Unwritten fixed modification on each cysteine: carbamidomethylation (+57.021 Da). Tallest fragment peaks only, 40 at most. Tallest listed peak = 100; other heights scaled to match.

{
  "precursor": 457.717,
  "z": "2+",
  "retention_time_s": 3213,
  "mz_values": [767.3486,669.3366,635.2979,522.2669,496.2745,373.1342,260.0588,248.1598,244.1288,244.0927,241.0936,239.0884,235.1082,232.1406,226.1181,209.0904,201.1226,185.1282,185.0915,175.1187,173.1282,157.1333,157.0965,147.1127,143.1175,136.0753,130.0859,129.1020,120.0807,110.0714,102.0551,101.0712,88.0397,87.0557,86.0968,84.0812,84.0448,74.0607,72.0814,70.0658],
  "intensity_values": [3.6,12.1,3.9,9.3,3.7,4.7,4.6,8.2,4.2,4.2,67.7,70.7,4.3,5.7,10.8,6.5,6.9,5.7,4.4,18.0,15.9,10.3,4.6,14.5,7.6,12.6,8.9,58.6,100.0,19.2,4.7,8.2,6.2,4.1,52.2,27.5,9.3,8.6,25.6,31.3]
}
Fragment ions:
147.11 y1 +K
248.16 y2 +T
767.35 y6
129.10 y1-H2O
130.09 y1-NH3
635.30 y5-NH3
235.11 a2
373.13 internal DQE
74.06 imm. T
84.04 imm. E-H2O
84.08 imm. K-NH3
88.04 imm. D
101.07 imm. Q
102.06 imm. E
120.08 imm. F
Proposed peptides:
#1 FDQEFTK - very likely
Theoretical neutral mass: 913.4181 Da
Observed mass: 913.419 Da

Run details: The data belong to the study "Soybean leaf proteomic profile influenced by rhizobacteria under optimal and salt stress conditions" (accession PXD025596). Derived from Glycine max. Experimental condition: material: leaf; setting: growth chamber, vermiculite; time: 28 days after planting. Proteins were cut into peptides with trypsin. Measured on Q Exactive HF.